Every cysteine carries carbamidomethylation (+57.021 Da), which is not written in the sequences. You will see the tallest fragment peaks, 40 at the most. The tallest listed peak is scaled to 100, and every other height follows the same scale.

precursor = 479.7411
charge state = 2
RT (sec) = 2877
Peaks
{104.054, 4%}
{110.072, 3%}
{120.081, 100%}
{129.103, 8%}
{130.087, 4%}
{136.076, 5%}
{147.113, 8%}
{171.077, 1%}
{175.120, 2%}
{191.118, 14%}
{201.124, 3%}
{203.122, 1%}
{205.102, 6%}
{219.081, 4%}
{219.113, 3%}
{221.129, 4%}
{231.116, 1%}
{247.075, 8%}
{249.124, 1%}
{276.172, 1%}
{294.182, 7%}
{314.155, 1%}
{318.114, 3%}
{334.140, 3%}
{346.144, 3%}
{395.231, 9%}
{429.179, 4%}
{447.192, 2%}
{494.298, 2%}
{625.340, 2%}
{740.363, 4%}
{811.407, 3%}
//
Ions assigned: 147.113 [y1 +K], 294.182 [y2 +F], 395.231 [y3 +T], 494.298 [y4 +V], 625.340 [y5 +M], 740.363 [y6 +D], 811.407 [y7 +A], 219.113 [b2 +FA], 334.140 [b3 +D], 129.103 [y1-H2O], 130.087 [y1-NH3], 276.172 [y2-H2O], 191.118 [a2], 201.124 [int. VT], 203.122 [int. MV-CO], 219.081 [int. DM-CO], 221.129 [int. TF-CO], 231.116 [int. MV], 247.075 [int. DM], 249.124 [int. TF], 318.114 [int. ADM], 346.144 [int. DMV], 447.192 [int. DMVT], 104.054 [immonium M], 120.081 [immonium F]
Match: FADMVTFK, 0.99
Molecular formula: C45H67N9O12S
Matched intensity: 91%
Backbone bonds with an ion: 7 of 7
Protein: OmpA-like domain-containing protein (HMPREF9195_00885, A0AA87NSX2)
Protein positions: 260-267
Measured neutral mass: 957.468 Da
Order not shown by the fragments: none

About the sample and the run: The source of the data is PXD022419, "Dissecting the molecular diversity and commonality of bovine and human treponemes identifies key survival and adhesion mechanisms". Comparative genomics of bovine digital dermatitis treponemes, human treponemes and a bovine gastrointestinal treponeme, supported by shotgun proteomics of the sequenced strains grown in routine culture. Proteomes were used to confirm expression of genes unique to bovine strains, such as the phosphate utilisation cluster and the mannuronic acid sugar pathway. Sample conditions: material: cell pellet. Cleaved with trypsin. The mass spectrometer was Q Exactive.